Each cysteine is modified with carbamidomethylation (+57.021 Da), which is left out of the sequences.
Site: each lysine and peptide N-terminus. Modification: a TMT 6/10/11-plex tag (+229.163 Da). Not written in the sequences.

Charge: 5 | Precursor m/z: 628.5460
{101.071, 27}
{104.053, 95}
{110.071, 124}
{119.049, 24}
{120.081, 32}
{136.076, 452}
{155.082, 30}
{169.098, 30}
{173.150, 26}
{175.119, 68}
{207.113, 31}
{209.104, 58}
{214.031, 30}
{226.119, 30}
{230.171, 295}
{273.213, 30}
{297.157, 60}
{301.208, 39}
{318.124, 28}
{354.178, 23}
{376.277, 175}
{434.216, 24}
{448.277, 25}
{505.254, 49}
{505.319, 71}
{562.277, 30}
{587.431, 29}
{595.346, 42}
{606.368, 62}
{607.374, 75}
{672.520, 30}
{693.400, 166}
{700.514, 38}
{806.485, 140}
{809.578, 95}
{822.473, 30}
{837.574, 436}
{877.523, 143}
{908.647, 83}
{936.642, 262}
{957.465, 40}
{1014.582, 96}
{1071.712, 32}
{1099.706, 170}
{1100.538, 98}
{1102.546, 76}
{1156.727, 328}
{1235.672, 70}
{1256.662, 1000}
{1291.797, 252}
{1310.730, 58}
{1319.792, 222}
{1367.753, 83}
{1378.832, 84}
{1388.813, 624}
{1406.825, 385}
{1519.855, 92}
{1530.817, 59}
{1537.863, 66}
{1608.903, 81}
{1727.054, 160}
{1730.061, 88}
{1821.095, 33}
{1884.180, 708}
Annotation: b8-H2O at 1388.81, immonium Y at 136.08, b3 at 837.57, b8 at 1406.83, b6 at 1156.73, whole tag at 230.17, b4 at 936.64, a7 at 1291.80, b7 at 1319.79, y1 at 376.28, b5 at 1099.71, y4 at 693.40, y6 at 877.52, y5 at 806.49, immonium H at 110.07, y7 at 1014.58, immonium M at 104.05, a3 at 809.58, b9-H2O at 1519.86, a8 at 1378.83, y11 at 1367.75, a4 at 908.65, b10 at 1608.90, y2 at 505.32, b9 at 1537.86, y3 at 606.37, int PAQ at 297.16, y12 at 1530.82, y10 at 1310.73, int HA at 209.10, int PAQHA at 505.25, b2 at 700.51, a5 at 1071.71, int PA at 169.10, int GPA at 226.12, int GP at 155.08, a2 at 672.52, b1 at 587.43, immonium Q at 101.07, int PAQH at 434.22, int GPAQ at 354.18
Likeliest peptide: KIHVYGYSMAYGPAQHAISTEK
Estimated confidence: very strong, 99%
Monoisotopic mass: 3137.6941 Da; Error: -0.1 ppm; Intensity explained: 67%; Bonds covered: 19 of 21; From protein: 14 kDa phosphohistidine phosphatase (PHPT1, Q9NRX4); Protein positions: 87-108; Measured neutral mass: 3137.694 Da; Order not shown by the fragments: P13-Q15

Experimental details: This sample is of Homo sapiens origin. Sample conditions: strain: iPSC line with NKX2-1 GFP and SFTPC tdTomato reporters; material: iPSC-derived alveolar epithelial type 2 cells; genotype: doxycycline-inducible KRAS G12D in AAVS1; extract: whole proteome; tmt mix: doxycycline vs vehicle. Protease for the digest: trypsin. MS used: Q Exactive HF-X. Note that fragments of known charge are reported as if singly charged.